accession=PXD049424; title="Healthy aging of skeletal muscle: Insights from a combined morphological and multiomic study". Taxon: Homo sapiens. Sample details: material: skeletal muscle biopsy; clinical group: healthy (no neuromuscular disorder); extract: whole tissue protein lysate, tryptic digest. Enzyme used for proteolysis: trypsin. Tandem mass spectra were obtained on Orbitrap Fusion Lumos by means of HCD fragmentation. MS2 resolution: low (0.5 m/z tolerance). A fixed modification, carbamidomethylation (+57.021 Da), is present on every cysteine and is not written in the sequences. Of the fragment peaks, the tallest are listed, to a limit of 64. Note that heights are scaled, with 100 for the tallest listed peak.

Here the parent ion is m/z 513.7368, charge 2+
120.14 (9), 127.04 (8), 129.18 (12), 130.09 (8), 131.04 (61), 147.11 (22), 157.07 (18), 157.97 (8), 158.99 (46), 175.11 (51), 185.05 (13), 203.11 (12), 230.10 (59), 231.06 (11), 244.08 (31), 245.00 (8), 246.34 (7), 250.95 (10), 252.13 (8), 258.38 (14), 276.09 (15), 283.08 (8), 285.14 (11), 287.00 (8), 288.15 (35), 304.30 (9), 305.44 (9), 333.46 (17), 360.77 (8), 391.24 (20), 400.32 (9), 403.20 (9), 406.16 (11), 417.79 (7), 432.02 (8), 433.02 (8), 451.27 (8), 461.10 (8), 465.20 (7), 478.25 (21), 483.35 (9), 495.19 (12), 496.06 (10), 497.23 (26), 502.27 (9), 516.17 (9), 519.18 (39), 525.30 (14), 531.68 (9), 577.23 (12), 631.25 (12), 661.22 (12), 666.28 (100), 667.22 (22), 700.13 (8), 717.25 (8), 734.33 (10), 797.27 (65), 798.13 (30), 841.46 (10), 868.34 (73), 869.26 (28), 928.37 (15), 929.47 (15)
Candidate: SAAMFQSER (0.99)
Calculated monoisotopic mass: 1025.4600 Da
Intensity explained: 52%
Bonds covered: 6 of 8
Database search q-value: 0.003
Source protein: Ryanodine receptor 1 (RYR1, P21817)
Position in protein: 1575-1583
Specificity: one end was not made by the enzyme
Fragment ions:
y1: 175.11
y3: 391.24
y4: 519.18
y5: 666.28
y6: 797.27
y7: 868.34
b2: 158.99
b3: 230.10
y1-18: 157.07
y2-17: 287.00
a2: 131.04
imm F: 120.14
y5 iso1: 667.22
y6 iso1: 798.13
y7 iso1: 869.26